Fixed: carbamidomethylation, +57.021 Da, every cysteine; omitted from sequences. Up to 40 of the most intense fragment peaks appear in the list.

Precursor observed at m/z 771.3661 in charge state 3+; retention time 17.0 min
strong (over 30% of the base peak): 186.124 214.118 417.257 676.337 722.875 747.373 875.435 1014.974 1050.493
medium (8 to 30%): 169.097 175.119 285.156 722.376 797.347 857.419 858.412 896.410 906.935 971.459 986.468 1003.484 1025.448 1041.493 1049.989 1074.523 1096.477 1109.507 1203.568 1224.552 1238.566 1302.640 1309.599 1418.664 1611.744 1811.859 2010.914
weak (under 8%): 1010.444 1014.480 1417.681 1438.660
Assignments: 175.119 = y(1), 186.124 = a(2), 214.118 = b(2), 285.156 = b(3), 417.257 = y(4), 676.337 = y(7), 747.373 = y(8), 857.419 = y(9)-H2O, 858.412 = y(9)-NH3, 875.435 = y(9), 986.468 = y(10)-NH3, 1003.484 = y(10), 1010.444 = b(10), 1014.480 = y(20)++, 1049.989 = y(21)++, 1074.523 = y(11), 1203.568 = y(12), 1238.566 = b(12), 1302.640 = y(13), 1309.599 = b(13), 1417.681 = y(14), 1611.744 = y(16), 1811.859 = y(18), 2010.914 = y(20)-NH3
Best hit: NVASESLGHDVEAQQAGSDGGKR (confidence 99%)
PTMs: none | Theoretical neutral mass: 2311.0789 Da | Mass error: -1.0 ppm | Share of listed intensity explained: 62% | Bond coverage: 14 of 22 | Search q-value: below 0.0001 | From protein: Uncharacterized protein (SMACR_08461, A0A8S8ZEN4) | Termini: one end was not made by the enzyme | Order taken from the database: N1-V2, S4-E5, S6-L7, G8-H9, G17-D19, G20-K22

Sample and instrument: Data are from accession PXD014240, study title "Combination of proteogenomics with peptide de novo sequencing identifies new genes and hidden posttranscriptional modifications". Species sampled: Sordaria macrospora. Sample conditions: strain: R19027 (wild type); genotype: wild type; genome: PRJNA391581; material: mycelium; time: 7 days; medium: BMM liquid medium; method: trypsin digestion, pH 8. Cleavage enzyme: trypsin.